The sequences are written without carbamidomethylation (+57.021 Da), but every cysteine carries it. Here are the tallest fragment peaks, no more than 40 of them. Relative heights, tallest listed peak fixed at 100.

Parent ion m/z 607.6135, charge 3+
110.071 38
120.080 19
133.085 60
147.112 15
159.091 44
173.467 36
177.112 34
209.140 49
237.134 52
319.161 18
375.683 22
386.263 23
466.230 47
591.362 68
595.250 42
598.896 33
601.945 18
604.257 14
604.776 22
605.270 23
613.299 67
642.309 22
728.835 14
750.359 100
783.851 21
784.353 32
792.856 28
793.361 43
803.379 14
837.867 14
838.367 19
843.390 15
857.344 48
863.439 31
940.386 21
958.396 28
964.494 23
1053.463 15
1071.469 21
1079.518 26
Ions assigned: 147.112 [y1] | 319.161 [y3] | 466.230 [y4] | 613.299 [y5] | 750.359 [y6] | 375.683 [y6²⁺] | 863.439 [y7] | 964.494 [y8] | 1079.518 [y9] | 642.309 [y11²⁺] | 792.856 [y14²⁺] | 237.134 [b2] | 595.250 [b6] | 857.344 [b8] | 958.396 [b9] | 1071.469 [b10] | 604.776 [b11²⁺] | 837.867 [b15²⁺] | 783.851 [y14-H2O²⁺] | 784.353 [y14-NH3²⁺] | 940.386 [b9-H2O] | 1053.463 [b10-H2O] | 209.140 [a2] | 601.945 [p-NH3³⁺] | 110.071 [imm(H)] | 120.080 [imm(F)] | 793.361 [y14²⁺+i] | 838.367 [b15²⁺+i]
Call: HVEGDGFDTIHFFGDK, probability 0.99
Mods: none
Chemical formula: C83H113N21O26
Monoisotopic mass: 1819.8166 Da
Precursor mass error: +1.2 ppm
Explained intensity: 70%
Backbone bonds with an ion: 11 of 15
Source protein: Phosphomannomutase (pmm1, B6K160)

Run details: Taxon: Schizosaccharomyces japonicus. Recorded for this sample: material: vegetative cells; genotype: Pab2-TurboID fusion; treatment: bait: Pab2-TurboID proximity labeling; extract: streptavidin enrichment of biotinylated proteins. The protease used was trypsin. Spectra were recorded on Orbitrap Fusion using HCD fragmentation.